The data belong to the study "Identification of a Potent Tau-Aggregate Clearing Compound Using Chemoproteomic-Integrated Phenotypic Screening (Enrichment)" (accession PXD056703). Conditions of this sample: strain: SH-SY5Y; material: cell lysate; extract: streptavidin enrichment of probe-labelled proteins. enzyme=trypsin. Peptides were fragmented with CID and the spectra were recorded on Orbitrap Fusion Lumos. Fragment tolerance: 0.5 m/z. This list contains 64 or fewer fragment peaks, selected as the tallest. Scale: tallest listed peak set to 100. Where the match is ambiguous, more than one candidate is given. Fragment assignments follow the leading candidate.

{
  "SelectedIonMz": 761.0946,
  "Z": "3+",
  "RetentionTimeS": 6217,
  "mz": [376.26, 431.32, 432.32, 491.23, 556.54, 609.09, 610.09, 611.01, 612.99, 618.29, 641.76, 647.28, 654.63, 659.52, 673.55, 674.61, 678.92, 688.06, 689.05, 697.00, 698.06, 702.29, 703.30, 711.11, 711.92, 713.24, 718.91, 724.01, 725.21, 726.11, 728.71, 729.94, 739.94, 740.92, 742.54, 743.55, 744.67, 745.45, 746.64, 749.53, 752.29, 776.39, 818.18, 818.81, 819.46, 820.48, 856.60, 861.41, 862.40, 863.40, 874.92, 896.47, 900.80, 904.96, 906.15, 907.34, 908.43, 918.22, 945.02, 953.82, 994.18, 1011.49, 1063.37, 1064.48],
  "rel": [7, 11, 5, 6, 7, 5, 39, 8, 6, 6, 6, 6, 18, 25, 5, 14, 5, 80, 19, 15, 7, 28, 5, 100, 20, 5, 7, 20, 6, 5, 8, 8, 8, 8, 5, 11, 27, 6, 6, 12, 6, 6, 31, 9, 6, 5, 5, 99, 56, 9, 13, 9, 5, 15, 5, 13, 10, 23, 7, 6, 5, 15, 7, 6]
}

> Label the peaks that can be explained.
376.26 (y1); 491.23 (y2); 861.41 (y5); 431.32 (y5++); 610.09 (y6++); 659.52 (y7++); 688.06 (y8++); 744.67 (y9++); 818.18 (y10++); 874.92 (y11++); 918.22 (y12++); 1011.49 (y14++); 674.61 (y14+++); 647.28 (b6); 907.34 (b8); 711.11 (b11++); 896.47 (b14++); 776.39 (b7-H2O); 862.40 (y5 iso1)

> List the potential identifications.
IFGESIM(+15.99)IGVK(+229.16)PC(+57.02)IDK(+229.16)
Match confidence: confident

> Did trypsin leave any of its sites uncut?
Missed sites: 0.